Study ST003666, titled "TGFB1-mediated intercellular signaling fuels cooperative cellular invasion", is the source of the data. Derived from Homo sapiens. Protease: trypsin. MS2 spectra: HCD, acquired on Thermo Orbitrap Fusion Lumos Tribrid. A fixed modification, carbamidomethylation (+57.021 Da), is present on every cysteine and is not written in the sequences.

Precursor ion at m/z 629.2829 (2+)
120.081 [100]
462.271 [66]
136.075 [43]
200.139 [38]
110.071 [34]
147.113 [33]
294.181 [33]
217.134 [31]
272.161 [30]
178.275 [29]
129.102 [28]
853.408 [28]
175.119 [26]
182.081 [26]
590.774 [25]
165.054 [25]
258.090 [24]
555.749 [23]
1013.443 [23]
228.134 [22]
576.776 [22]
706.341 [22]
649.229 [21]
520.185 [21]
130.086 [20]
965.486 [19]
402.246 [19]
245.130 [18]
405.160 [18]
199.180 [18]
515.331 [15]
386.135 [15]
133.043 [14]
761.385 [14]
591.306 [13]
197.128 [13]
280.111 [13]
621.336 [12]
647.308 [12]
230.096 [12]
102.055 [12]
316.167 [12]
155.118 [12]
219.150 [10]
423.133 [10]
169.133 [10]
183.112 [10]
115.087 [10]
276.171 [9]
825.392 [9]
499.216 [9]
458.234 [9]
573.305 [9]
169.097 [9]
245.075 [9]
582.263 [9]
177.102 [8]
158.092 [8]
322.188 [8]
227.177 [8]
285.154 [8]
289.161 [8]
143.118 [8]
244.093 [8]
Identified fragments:
147.113	y1 +K
294.181	y2 +F
462.271	y4 +PA
706.341	y6 +DE
853.408	y7 +F
1013.443	y8 +C
555.749	y9^2 +P
245.130	b2 +FP
405.160	b3 +C
129.102	y1-18
130.086	y1-17
276.171	y2-18
573.305	y5-18
217.134	a2
316.167	internal-PAF
423.133	internal-CFD
520.185	internal-PCFD
649.229	internal-PCFDE
102.055	imm. E
120.081	imm. F
133.043	imm. C(cam)
Ranked matches:
1) FPCFDEPAFK - high
Elemental formula: C60H80N12O16S | Calculated monoisotopic mass: 1256.5536 Da | Matched intensity: 45% | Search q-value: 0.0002 | Observed mass: 1256.551 Da | Residues whose order the peaks leave open: D5-E6, P7-A8